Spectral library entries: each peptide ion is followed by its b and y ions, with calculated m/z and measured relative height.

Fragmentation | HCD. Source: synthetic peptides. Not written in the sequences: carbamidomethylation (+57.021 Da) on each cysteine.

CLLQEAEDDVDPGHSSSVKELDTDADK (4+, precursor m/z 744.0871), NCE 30
mass:843.4025 h:100 ann:y16^2+
mass:274.1220 h:51 ann:b2
mass:844.3869 h:37 ann:b7
mass:562.6041 h:24 ann:y16^3+
mass:387.2061 h:21 ann:b3
mass:900.9160 h:19 ann:y17^2+
mass:549.2515 h:18 ann:y5
mass:906.4051 h:16 ann:y8
mass:147.1128 h:15 ann:y1
mass:794.8761 h:12 ann:y15^2+
mass:777.3470 h:12 ann:y22^3+
mass:777.3625 h:12 ann:y7
mass:333.1768 h:7 ann:y3
mass:766.3654 h:6 ann:y14^2+
mass:715.3444 h:6 ann:b6
mass:1034.4680 h:6 ann:b19^2+
mass:1034.5000 h:6 ann:y9
mass:644.3073 h:6 ann:b5
mass:664.2784 h:5 ann:y6
mass:900.7421 h:5 ann:y25^3+
mass:950.4501 h:5 ann:y18^2+
mass:515.2646 h:5 ann:b4
mass:262.1397 h:4 ann:y2
mass:697.8359 h:4 ann:y13^2+
mass:275.1294 h:3 ann:y5^2+

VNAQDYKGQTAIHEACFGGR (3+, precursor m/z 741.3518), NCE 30
mass:933.3995 h:100 ann:y8
mass:467.2034 h:100 ann:y8^2+
mass:796.3406 h:91 ann:y7
mass:905.4205 h:90 ann:y16^2+
mass:1004.9683 h:85 ann:y18^2+
mass:214.1186 h:83 ann:b2
mass:702.3279 h:82 ann:y13^2+
mass:667.2980 h:81 ann:y6
mass:766.3754 h:60 ann:y14^2+
mass:847.9070 h:53 ann:y15^2+
mass:969.4498 h:50 ann:y17^2+
mass:285.1557 h:37 ann:b3
mass:1046.4836 h:34 ann:y9
mass:713.8573 h:28 ann:b13^2+
mass:1289.6484 h:24 ann:b12
mass:523.7454 h:23 ann:y9^2+
mass:778.3786 h:23 ann:b14^2+
mass:1403.6484 h:23 ann:y13
mass:596.2609 h:21 ann:y5
mass:609.7878 h:21 ann:y11^2+
mass:528.2413 h:16 ann:b5
mass:1176.5643 h:15 ann:b11
mass:691.3046 h:13 ann:b6
mass:559.2640 h:12 ann:y10^2+
mass:436.2303 h:12 ann:y4
mass:413.2143 h:12 ann:b4
mass:289.1619 h:11 ann:y3

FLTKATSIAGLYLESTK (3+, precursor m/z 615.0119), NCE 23
mass:740.3825 h:100 ann:y6
mass:910.4880 h:66 ann:y8
mass:577.3192 h:48 ann:y5
mass:990.5618 h:45 ann:b10
mass:981.5251 h:31 ann:y9
mass:862.5033 h:31 ann:b8
mass:749.4192 h:24 ann:b7
mass:464.2351 h:21 ann:y4
mass:791.9380 h:20 ann:y15^2+
mass:370.6949 h:18 ann:y6^2+
mass:495.7846 h:16 ann:b10^2+
mass:853.4666 h:16 ann:y7
mass:467.2738 h:14 ann:b9^2+
mass:491.2662 h:14 ann:y9^2+
mass:552.3266 h:14 ann:b11^2+
mass:1103.6459 h:12 ann:b11
mass:261.1598 h:11 ann:b2
mass:933.5404 h:11 ann:b9
mass:427.2369 h:10 ann:y7^2+
mass:335.1925 h:9 ann:y3
mass:431.7553 h:9 ann:b8^2+
mass:633.8583 h:8 ann:b12^2+
mass:455.7477 h:7 ann:y8^2+
mass:147.1128 h:6 ann:y1
mass:362.2074 h:4 ann:b3
mass:248.1605 h:2 ann:y2
mass:490.3024 h:2 ann:b4
mass:547.8082 h:2 ann:y10^2+
mass:375.2133 h:1 ann:b7^2+
mass:690.4003 h:1 ann:b13^2+

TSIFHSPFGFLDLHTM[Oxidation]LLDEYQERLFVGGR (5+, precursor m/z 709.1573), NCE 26
mass:875.7758 h:100 ann:y22^3+
mass:807.7459 h:84 ann:y20^3+
mass:189.0870 h:82 ann:b2
mass:770.3832 h:80 ann:b7
mass:731.7089 h:78 ann:y18^3+
mass:770.0512 h:59 ann:y19^3+
mass:734.8626 h:51 ann:y12^2+
mass:957.1496 h:39 ann:y24^3+
mass:677.3491 h:39 ann:y11^2+
mass:673.3304 h:28 ann:b6
mass:971.9882 h:23 ann:y16^2+
mass:856.7687 h:23 ann:y21^3+
mass:612.8278 h:22 ann:y10^2+
mass:694.0142 h:18 ann:y17^3+
mass:974.4730 h:17 ann:b9
mass:986.1603 h:17 ann:y25^3+
mass:924.7986 h:15 ann:y23^3+
mass:847.9467 h:14 ann:y14^2+
mass:791.4046 h:12 ann:y13^2+
mass:921.4644 h:12 ann:y15^2+
mass:917.4516 h:10 ann:b8
mass:586.2984 h:10 ann:b5
mass:675.3299 h:10 ann:b12^2+
mass:531.2961 h:10 ann:y9^2+
mass:459.2294 h:9 ann:b8^2+
mass:337.1689 h:9 ann:b6^2+
mass:561.2744 h:9 ann:b10^2+
mass:487.7402 h:8 ann:b9^2+
mass:1040.5177 h:8 ann:y17^2+
mass:402.7456 h:5 ann:y7^2+
mass:385.6952 h:5 ann:b7^2+
mass:616.6310 h:5 ann:b16^3+
mass:302.1711 h:4 ann:b3
mass:175.1190 h:4 ann:y1
mass:617.8164 h:4 ann:b11^2+
mass:654.3257 h:4 ann:b17^3+
mass:289.1619 h:3 ann:y3

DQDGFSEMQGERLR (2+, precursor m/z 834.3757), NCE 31
mass:655.3195 h:100 ann:y11^2+
mass:776.8622 h:69 ann:y13^2+
mass:175.1190 h:10 ann:y1
mass:712.8330 h:7 ann:y12^2+
mass:445.2373 h:7 ann:y7^2+
mass:444.3041 h:6 ann:y3
mass:244.0928 h:5 ann:b2
mass:553.2746 h:2 ann:y9^2+
mass:288.2030 h:2 ann:y2
mass:889.4672 h:2 ann:y7
mass:416.1412 h:2 ann:b4
mass:359.1198 h:2 ann:b3
mass:1105.5419 h:1 ann:y9

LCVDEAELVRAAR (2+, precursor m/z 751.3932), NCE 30
mass:507.7882 h:100 ann:y9^2+
mass:274.1220 h:33 ann:b2
mass:175.1190 h:30 ann:y1
mass:443.2669 h:25 ann:y8^2+
mass:694.8512 h:16 ann:y12^2+
mass:1327.6675 h:12 ann:b12
mass:317.1932 h:10 ann:y3
mass:614.8359 h:9 ann:y11^2+
mass:685.4468 h:8 ann:y6
mass:565.3016 h:6 ann:y10^2+
mass:885.5265 h:6 ann:y8
mass:343.2270 h:5 ann:y6^2+
mass:1185.5933 h:5 ann:b10
mass:1228.6644 h:5 ann:y11
mass:1129.5961 h:5 ann:y10
mass:373.1904 h:5 ann:b3
mass:488.2173 h:4 ann:b4
mass:817.3397 h:4 ann:b7
mass:814.4894 h:4 ann:y7
mass:1014.5691 h:3 ann:y9
mass:1256.6304 h:3 ann:b11
mass:617.2599 h:3 ann:b5
mass:473.2943 h:3 ann:y4
mass:246.1561 h:3 ann:y2
mass:572.3627 h:2 ann:y5
mass:688.2971 h:2 ann:b6
mass:930.4237 h:1 ann:b8
mass:407.7483 h:1 ann:y7^2+
mass:593.3002 h:1 ann:b10^2+

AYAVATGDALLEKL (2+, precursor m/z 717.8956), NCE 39
mass:235.1077 h:100 ann:b2
mass:306.1448 h:57 ann:b3
mass:260.1969 h:19 ann:y2
mass:389.2395 h:7 ann:y3
mass:502.3235 h:6 ann:y4
mass:1030.5779 h:4 ann:y10
mass:405.2133 h:3 ann:b4
mass:686.4447 h:3 ann:y6
mass:959.5408 h:3 ann:y9
mass:615.4076 h:2 ann:y5
mass:858.4931 h:2 ann:y8
mass:1129.6464 h:1 ann:y11
mass:1200.6835 h:1 ann:y12
mass:801.4716 h:1 ann:y7
mass:476.2504 h:1 ann:b5
mass:132.1019 h:1 ann:y1
mass:577.2980 h:1 ann:b6
mass:749.3464 h:1 ann:b8

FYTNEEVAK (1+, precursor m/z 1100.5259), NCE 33
mass:446.2609 h:100 ann:y4
mass:655.2722 h:92 ann:b5
mass:790.3941 h:89 ann:y7
mass:784.3148 h:80 ann:b6
mass:317.2183 h:78 ann:y3
mass:311.1390 h:76 ann:b2
mass:575.3035 h:64 ann:y5
mass:218.1499 h:60 ann:y2
mass:689.3464 h:54 ann:y6
mass:412.1867 h:38 ann:b3
mass:883.3832 h:32 ann:b7
mass:147.1128 h:27 ann:y1
mass:526.2296 h:23 ann:b4
mass:953.4575 h:17 ann:y8
mass:954.4203 h:9 ann:b8